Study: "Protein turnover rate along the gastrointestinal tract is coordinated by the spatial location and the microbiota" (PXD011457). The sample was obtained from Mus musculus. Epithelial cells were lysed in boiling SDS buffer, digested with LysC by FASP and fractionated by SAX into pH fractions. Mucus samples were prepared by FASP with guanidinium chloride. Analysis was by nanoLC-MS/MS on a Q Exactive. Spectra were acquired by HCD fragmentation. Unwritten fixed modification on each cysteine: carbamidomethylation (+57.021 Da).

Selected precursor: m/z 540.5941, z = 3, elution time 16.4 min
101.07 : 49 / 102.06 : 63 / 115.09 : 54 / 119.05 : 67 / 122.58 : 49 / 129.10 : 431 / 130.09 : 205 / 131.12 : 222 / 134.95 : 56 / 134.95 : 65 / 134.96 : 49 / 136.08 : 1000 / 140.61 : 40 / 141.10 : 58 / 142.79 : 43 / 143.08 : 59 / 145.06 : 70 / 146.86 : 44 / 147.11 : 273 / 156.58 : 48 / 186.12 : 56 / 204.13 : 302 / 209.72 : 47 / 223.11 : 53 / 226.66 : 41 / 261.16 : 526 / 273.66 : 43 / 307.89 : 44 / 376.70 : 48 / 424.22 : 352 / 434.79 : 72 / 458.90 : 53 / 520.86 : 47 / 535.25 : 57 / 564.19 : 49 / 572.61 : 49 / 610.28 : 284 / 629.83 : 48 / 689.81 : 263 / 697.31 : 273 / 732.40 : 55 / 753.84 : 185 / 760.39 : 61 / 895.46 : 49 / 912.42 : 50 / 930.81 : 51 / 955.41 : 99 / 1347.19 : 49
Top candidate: IQSRTSSYSGEYGGK - 99%
Calculated mass: 1618.7587 Da
Precursor mass error: +1.1 ppm
Intensity explained: 72%
Bonds covered: 9 of 14
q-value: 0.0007
Termini: one end was not made by the enzyme
Order not shown by the fragments: S3-S7, G10-E11
Assignments:
  101.07 immonium Q
  102.06 immonium E
  129.10 y1-H2O
  130.09 y1-NH3
  136.08 immonium Y
  145.06 int. SG
  147.11 y1
  186.12 y2-H2O
  204.13 y2
  261.16 y3
  424.22 y4
  535.25 y5-H2O
  610.28 y6
  689.81 y13^2+
  697.31 y7
  732.40 a7
  753.84 y14^2+
  760.39 b7